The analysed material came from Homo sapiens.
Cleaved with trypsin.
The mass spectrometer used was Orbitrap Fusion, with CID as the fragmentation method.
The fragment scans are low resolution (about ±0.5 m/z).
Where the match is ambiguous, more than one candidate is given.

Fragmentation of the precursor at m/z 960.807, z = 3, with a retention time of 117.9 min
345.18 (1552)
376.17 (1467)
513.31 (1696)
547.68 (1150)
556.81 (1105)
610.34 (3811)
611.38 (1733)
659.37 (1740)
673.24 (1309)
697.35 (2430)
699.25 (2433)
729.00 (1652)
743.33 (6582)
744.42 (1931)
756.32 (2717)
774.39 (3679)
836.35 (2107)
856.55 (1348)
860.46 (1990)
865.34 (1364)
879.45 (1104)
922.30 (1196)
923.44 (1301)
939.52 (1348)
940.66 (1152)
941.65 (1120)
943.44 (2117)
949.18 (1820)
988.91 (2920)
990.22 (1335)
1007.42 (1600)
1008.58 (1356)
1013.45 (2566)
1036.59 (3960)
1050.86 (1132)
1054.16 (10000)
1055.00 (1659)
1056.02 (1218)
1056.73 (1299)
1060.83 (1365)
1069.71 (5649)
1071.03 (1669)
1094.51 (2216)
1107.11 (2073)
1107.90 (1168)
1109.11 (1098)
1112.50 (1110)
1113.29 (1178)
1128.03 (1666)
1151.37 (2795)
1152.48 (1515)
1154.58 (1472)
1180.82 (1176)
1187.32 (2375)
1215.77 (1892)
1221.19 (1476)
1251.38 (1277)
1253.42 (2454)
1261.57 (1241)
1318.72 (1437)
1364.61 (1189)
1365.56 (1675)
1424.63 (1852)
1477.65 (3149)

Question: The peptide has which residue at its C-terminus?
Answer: Lysine, written K.

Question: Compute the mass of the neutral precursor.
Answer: With 1.00728 as the proton mass, (m/z − 1.00728) × 3 = 2879.399 Da.

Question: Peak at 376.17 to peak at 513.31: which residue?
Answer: Taking the difference yields 137.14, in agreement with histidine (H), residue mass 137.06.

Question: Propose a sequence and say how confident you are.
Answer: [TMT6plex]-ESQVYSLDSADSFQSFYSPHK[TMT6plex] - 99%

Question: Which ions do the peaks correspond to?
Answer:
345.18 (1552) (?)
376.17 (1467) (y1)
513.31 (1696) (y2)
547.68 (1150) (?)
556.81 (1105) (?)
610.34 (3811) (y3)
611.38 (1733) (y3 13C)
659.37 (1740) (?)
673.24 (1309) (b4)
697.35 (2430) (y4)
699.25 (2433) (?)
729.00 (1652) (y10++)
743.33 (6582) (?)
744.42 (1931) (?)
756.32 (2717) (b12++)
774.39 (3679) (?)
836.35 (2107) (b5)
856.55 (1348) (y13-H2O++)
860.46 (1990) (y5)
865.34 (1364) (y13++)
879.45 (1104) (?)
922.30 (1196) (?)
923.44 (1301) (b6)
939.52 (1348) (?)
940.66 (1152) (?)
941.65 (1120) (?)
943.44 (2117) (?)
949.18 (1820) (?)
988.91 (2920) (?)
990.22 (1335) (?)
1007.42 (1600) (y6)
1008.58 (1356) (?)
1013.45 (2566) (?)
1036.59 (3960) (b7)
1050.86 (1132) (?)
1054.16 (10000) (?)
1055.00 (1659) (?)
1056.02 (1218) (?)
1056.73 (1299) (?)
1060.83 (1365) (?)
1069.71 (5649) (?)
1071.03 (1669) (?)
1094.51 (2216) (y7)
1107.11 (2073) (?)
1107.90 (1168) (?)
1109.11 (1098) (?)
1112.50 (1110) (?)
1113.29 (1178) (?)
1128.03 (1666) (?)
1151.37 (2795) (?)
1152.48 (1515) (?)
1154.58 (1472) (?)
1180.82 (1176) (?)
1187.32 (2375) (?)
1215.77 (1892) (?)
1221.19 (1476) (?)
1251.38 (1277) (?)
1253.42 (2454) (?)
1261.57 (1241) (y20++)
1318.72 (1437) (?)
1364.61 (1189) (?)
1365.56 (1675) (?)
1424.63 (1852) (b11)
1477.65 (3149) (?)